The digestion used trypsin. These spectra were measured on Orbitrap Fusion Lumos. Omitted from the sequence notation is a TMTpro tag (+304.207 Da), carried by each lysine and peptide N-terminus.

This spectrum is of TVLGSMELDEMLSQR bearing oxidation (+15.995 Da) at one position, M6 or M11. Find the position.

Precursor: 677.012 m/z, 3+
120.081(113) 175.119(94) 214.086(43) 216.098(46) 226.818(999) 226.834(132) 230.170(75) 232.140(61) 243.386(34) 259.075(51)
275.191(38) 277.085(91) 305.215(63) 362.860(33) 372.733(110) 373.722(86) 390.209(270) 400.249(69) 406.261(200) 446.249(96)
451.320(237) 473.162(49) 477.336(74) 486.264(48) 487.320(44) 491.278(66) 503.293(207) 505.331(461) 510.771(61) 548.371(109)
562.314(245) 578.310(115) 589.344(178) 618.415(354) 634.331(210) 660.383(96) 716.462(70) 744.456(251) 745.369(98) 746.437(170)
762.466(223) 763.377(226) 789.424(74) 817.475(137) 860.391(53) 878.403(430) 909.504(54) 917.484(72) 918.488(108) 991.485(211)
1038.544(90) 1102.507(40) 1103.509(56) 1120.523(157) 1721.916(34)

Looking at y6 at 763.377, y7 at 878.403 and y8 at 991.485, the match is with M6, not with M11. The position is M6, as in TVLGSM(+15.99)ELDEMLSQR.

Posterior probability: 0.99
Peak assignments:
m/z 175.119: y1
m/z 390.209: y3
m/z 503.293: y4
m/z 634.331: y5
m/z 763.377: y6
m/z 878.403: y7
m/z 991.485: y8
m/z 1120.523: y9
m/z 406.261: b1
m/z 505.331: b2
m/z 618.415: b3
m/z 762.466: b5
m/z 909.504: b6
m/z 1038.544: b7
m/z 486.264: y4-NH3
m/z 745.369: y6-H2O
m/z 860.391: y7-H2O
m/z 1103.509: y9-NH3
m/z 487.320: b2-H2O
m/z 744.456: b5-H2O
m/z 477.336: a2
m/z 216.098: int SQ
m/z 259.075: int M(+15.99)E-H2O
m/z 277.085: int M(+15.99)E
m/z 305.215: tag ion